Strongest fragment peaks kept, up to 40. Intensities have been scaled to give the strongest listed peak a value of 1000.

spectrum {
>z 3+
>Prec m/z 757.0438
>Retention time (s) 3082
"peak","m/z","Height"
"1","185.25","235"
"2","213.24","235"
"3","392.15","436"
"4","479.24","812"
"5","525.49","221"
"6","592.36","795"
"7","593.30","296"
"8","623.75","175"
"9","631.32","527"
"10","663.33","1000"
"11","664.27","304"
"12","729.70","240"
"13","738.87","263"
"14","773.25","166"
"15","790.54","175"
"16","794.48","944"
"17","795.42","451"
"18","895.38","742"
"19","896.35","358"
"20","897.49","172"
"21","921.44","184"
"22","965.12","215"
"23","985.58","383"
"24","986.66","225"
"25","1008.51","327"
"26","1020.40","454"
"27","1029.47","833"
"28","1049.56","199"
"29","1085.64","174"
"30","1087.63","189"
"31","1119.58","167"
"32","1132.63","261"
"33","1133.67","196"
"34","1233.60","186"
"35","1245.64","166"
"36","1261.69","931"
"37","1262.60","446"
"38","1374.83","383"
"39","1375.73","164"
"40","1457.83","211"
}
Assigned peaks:
y3 +GC(+57.02)R 392.15
y4 +S 479.24
y5 +L 592.36
y6 +A 663.33
y7 +M 794.48
y8 +T 895.38
y9 +L 1008.51
y16^2+ 965.12
y17^2+ +Q 1029.47
y18^2+ +L 1085.64
b2 +VL 213.24
b8 985.58
b9 +F 1132.63
b10 +E 1261.69
b10^2+ 631.32
b11 +L 1374.83
b12^2+ +T 738.87
y10-H2O 1119.58
b12-H2O 1457.83
b12-H2O^2+ 729.70
a2 185.25
y5 isotope 593.30
y6 isotope 664.27
y7 isotope 795.42
y8 isotope 896.35
b8 isotope 986.66
b9 isotope 1133.67
b10 isotope 1262.60
b11 isotope 1375.73
Suggested sequence: VLQMLRDEFELTMALSGC(+57.02)R [0.99]
Monoisotopic mass: 2268.1065 Da
Share of listed intensity explained: 85%
Order not shown by the fragments: M4-E8, G17-R19

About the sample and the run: The sample under study is from Arabidopsis thaliana. Experimental condition: treatment: CLE45 peptide; material: roots; dose: 20 nM; time: 3 h treatment; extract: anti-GFP immunoprecipitate, gel lane 15-250 kDa. The proteins had been digested by trypsin. Data acquired on Orbitrap Fusion. Expect fragment mass errors of up to 0.5 m/z.